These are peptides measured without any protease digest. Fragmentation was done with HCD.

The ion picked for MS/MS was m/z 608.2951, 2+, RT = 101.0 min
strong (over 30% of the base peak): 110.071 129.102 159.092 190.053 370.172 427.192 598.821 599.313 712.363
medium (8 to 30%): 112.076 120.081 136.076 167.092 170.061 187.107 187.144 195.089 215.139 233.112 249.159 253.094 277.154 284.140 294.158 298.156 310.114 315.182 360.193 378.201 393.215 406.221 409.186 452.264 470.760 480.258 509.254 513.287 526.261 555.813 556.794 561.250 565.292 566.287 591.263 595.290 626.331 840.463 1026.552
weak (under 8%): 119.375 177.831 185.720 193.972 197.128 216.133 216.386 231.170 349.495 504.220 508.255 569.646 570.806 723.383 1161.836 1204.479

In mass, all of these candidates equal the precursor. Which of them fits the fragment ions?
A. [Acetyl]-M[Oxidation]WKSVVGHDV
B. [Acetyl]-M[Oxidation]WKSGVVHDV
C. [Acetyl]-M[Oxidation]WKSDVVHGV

(A)
Matched b and y ions: 10 for A, 8 for B and 6 for C.

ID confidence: very strong
Fragment assignments:
  110.071 imm. H
  159.092 imm. W
  190.053 b1
  233.112 y2
  294.158 VGH internal
  310.114 GHD internal
  370.172 y3
  409.186 y4-H2O
  427.192 y4
  504.220 b3
  508.255 y5-H2O
  526.261 y5
  591.263 b4
  626.331 b5-CH4SO
  712.363 y7
  840.463 y8
  1026.552 y9